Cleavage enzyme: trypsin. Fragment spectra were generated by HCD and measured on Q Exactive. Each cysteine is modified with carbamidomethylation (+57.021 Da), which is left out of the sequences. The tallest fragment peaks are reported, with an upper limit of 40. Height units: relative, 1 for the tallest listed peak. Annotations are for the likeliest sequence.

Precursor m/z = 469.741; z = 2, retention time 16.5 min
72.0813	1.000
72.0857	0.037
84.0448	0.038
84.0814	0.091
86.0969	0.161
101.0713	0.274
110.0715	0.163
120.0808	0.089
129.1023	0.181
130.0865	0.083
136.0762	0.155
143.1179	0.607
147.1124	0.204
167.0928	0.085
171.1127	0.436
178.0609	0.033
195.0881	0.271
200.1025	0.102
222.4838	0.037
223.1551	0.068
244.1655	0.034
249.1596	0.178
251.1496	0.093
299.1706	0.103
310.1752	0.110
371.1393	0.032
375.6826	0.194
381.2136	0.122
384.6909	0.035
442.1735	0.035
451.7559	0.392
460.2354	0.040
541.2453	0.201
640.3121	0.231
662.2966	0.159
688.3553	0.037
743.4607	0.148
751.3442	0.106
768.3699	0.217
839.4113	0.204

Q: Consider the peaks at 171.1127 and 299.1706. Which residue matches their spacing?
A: The gap comes to 128.0579. The residue that fits is glutamine (Q), residue mass 128.0586.

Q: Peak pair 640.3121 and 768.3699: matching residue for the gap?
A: Measured gap 128.0578 versus residue mass 128.0586: a match to glutamine (Q).

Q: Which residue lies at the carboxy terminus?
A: K, lysine.

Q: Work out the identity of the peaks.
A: 147.1124 [y1+]; 310.1752 [y2+]; 381.2136 [y3+]; 541.2453 [y4+]; 640.3121 [y5+]; 768.3699 [y6+]; 384.6909 [y6++]; 839.4113 [y7+]; 171.1127 [b2+]; 299.1706 [b3+]; 129.1023 [y1-H2O+]; 130.0865 [y1-NH3+]; 751.3442 [y6-NH3+]; 143.1179 [a2+]; 200.1025 [int(AQ)]; 72.0813 [imm V]; 84.0448 [imm Q-NH3]; 84.0814 [imm K-NH3]; 101.0713 [imm Q]; 136.0762 [imm Y]

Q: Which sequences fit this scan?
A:
* VAQVCAYK	very strong, 99%